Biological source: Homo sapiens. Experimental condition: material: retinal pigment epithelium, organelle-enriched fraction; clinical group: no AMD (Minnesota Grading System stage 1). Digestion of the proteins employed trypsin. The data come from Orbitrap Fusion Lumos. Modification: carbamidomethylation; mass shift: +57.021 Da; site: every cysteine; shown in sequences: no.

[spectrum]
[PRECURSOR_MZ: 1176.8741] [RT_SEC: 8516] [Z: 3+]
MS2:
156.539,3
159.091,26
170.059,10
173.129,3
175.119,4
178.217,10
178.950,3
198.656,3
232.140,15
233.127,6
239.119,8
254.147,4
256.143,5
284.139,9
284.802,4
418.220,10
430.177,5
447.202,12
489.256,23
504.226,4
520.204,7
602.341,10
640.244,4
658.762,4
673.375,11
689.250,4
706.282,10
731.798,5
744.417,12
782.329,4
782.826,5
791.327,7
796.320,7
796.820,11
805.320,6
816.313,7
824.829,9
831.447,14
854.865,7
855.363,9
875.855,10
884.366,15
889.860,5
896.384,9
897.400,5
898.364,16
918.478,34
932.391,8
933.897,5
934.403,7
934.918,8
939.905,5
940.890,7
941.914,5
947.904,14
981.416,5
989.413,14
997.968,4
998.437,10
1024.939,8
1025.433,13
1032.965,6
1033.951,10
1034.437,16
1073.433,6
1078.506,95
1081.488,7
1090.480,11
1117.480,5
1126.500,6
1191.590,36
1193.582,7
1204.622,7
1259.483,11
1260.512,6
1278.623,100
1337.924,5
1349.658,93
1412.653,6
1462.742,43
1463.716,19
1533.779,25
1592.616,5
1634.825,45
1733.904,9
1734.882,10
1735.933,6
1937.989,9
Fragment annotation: 175.119 -> y_1 +R; 232.140 -> y_2 +G; 418.220 -> y_3 +W; 489.256 -> y_4 +A; 602.341 -> y_5 +I; 673.375 -> y_6 +A; 744.417 -> y_7 +A; 831.447 -> y_8 +S; 918.478 -> y_9 +S; 1078.506 -> y_10 +C; 1191.590 -> y_11 +I; 1278.623 -> y_12 +S; 1349.658 -> y_13 +A; 1462.742 -> y_14 +L; 1533.779 -> y_15 +A; 1634.825 -> y_16 +T; 1733.904 -> y_17 +V; 1937.989 -> y_19 +GF; 284.139 -> b_2 +WP; 447.202 -> b_3 +Y; 504.226 -> b_4 +G; 706.282 -> b_6 +SD; 1259.483 -> b_11; 658.762 -> b_12++ +G; 796.320 -> b_14++ +FQ; 824.829 -> b_15++ +G; 898.364 -> b_16++ +F; 947.904 -> b_17++ +V; 1033.951 -> b_19++ +TA; 1090.480 -> b_20++ +L; 816.313 -> b_15-NH3++; 889.860 -> b_16-NH3++; 989.413 -> b_18-H2O++; 1024.939 -> b_19-H2O++; 1025.433 -> b_19-NH3++; 1081.488 -> b_20-H2O++; 1117.480 -> b_21-NH3++; 256.143 -> a_2; 520.204 -> internal PYGSD; 159.091 -> immonium W; 796.820 -> b_14++ 13C
Match: WPYGSDGCQAHGFQGFVTALASICSSAAIAWGR
Estimated probability: 0.99
Calculated monoisotopic mass: 3527.6139 Da; Error: -3.8 ppm; Bond coverage: 25 of 32; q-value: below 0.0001; Protein match: RPE-retinal G protein-coupled receptor (RGR, P47804); Measured neutral mass: 3527.600 Da; Order not shown by the fragments: W1-P2, S5-D6, G7-H11, F13-Q14